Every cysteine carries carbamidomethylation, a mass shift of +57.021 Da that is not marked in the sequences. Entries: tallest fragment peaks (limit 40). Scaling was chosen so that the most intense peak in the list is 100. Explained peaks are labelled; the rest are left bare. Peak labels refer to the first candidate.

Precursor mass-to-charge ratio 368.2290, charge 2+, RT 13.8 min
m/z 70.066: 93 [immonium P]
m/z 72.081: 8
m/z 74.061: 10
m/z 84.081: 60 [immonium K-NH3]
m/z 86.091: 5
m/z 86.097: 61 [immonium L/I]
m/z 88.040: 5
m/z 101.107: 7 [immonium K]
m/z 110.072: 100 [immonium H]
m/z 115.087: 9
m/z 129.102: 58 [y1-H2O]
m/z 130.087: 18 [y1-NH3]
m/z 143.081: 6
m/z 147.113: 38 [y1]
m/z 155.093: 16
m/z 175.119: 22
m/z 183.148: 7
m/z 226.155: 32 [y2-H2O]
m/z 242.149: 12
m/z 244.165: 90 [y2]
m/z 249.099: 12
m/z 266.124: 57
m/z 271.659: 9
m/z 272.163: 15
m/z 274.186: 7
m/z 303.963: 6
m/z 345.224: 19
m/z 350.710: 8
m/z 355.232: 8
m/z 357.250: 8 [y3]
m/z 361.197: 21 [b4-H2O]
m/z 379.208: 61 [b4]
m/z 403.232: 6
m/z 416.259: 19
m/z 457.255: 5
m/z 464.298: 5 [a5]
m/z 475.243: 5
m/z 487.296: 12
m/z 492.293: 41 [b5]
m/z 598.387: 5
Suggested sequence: GLHALPK, probability 0.75
Measured neutral mass: 734.443 Da

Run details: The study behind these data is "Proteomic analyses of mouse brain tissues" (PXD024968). The origin of the sample is Mus musculus. Protease: trypsin. MS2 spectra: HCD, acquired on Q Exactive HF.